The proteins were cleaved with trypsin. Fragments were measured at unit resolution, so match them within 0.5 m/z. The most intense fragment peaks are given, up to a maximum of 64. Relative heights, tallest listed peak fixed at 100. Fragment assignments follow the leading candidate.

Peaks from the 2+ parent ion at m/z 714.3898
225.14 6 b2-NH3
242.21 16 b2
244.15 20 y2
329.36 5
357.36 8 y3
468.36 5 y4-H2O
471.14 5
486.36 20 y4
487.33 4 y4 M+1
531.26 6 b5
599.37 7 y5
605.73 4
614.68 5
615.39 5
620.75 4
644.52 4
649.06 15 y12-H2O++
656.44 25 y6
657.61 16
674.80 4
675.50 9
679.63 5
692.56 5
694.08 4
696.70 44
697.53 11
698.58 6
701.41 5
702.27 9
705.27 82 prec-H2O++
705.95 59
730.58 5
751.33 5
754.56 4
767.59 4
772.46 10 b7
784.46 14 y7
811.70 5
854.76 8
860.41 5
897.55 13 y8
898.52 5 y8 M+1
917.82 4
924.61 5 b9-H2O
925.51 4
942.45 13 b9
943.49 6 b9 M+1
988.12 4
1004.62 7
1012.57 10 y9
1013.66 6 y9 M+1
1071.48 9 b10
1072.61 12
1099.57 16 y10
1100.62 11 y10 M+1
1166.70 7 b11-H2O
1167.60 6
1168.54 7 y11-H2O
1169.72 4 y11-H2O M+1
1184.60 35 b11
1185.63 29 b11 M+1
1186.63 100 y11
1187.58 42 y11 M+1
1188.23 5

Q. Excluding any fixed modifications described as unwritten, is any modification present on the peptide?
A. No modification to report.

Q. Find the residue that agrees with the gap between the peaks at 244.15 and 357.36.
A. The gap is 113.21, which matches leucine or isoleucine (L/I), residue mass 113.08.

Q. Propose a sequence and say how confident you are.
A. IQSSDLQGIEIPK (99%)

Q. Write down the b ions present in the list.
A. b2, b5, b7, b9, b10 and b11.

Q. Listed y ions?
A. y2, y3, y4, y5, y6, y7, y8, y9, y10 and y11.

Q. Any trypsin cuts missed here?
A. No site was missed.